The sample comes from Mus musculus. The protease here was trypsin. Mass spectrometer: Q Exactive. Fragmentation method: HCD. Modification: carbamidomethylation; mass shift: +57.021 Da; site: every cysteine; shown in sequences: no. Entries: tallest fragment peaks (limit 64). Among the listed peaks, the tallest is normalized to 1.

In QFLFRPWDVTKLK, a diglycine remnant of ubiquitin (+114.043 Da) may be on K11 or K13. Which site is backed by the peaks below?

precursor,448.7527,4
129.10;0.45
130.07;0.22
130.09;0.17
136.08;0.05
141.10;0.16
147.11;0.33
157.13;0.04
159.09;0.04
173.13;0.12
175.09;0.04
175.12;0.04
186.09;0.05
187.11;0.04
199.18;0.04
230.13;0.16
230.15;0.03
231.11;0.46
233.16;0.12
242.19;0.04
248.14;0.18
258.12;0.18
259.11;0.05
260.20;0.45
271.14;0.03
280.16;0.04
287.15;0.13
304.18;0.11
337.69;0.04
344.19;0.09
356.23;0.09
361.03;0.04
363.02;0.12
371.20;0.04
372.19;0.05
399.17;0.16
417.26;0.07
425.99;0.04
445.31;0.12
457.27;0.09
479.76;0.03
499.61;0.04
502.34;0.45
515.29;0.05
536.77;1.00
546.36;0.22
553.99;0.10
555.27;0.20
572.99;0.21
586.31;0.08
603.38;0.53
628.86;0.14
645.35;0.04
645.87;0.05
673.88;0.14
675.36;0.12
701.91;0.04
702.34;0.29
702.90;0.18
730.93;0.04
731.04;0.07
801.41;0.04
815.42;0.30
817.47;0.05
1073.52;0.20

The assignment to K11 agrees with y1 at 147.11 and y2 at 260.20, while the assignment to K13 does not. Modification site K11, peptide QFLFRPWDVTK(+114.04)LK.

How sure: confident, 99%
Peaks accounted for: [(129.10, "y1-H2O"), (130.09, "y1-NH3"), (147.11, "y1"), (159.09, "W immonium"), (242.19, "y2-H2O"), (248.14, "a2"), (258.12, "b2-H2O"), (259.11, "b2-NH3"), (260.20, "y2"), (304.18, "internal FR"), (337.69, "b5-H2O^2"), (344.19, "internal TK(+114.04)"), (356.23, "internal K(+114.04)L"), (371.20, "b3-H2O"), (372.19, "b3-NH3"), (399.17, "internal PWD"), (417.26, "internal LFR"), (457.27, "internal TK(+114.04)L"), (502.34, "y3"), (536.77, "b8-H2O^2"), (555.27, "internal RPWD"), (586.31, "b9-H2O^2"), (603.38, "y4"), (628.86, "y9^2"), (675.36, "b5-NH3"), (817.47, "y6"), (1073.52, "b8-NH3")]